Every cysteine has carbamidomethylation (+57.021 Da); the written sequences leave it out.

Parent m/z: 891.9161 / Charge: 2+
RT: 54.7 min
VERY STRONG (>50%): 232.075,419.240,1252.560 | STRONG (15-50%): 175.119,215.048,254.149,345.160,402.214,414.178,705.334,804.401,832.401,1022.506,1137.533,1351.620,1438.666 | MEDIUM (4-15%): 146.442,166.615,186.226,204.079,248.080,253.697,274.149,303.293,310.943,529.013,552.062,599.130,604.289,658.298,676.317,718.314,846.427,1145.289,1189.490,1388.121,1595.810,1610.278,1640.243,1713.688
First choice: ACLSVN(+0.98)DAFVTGEWGR (secure)
Modifications: deamidation on N6; Formula: C77H115N21O26S; Theoretical neutral mass: 1781.8043 Da; Mass error: +7.5 ppm; Bond coverage: 10 of 15; Organism: Homo sapiens; Order not shown by the fragments: A1-C2, A8-F9, G12-G15
Annotated peaks:
175.119	y1
604.289	y5
705.334	y6
804.401	y7
1022.506	y9
1137.533	y10
1252.560	y11
1351.620	y12
676.317	y12^2
1438.666	y13
232.075	b2
345.160	b3
414.178	b4-18
204.079	a2

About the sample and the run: The sample comes from Homo sapiens. Sample details: clinical group: histologically normal; time: adult; material: heart; extract: basic reversed-phase peptide fractionation; method: basic reversed-phase fractionation, LTQ Orbitrap Velos; fraction: 08. Method used for fragmentation: HCD.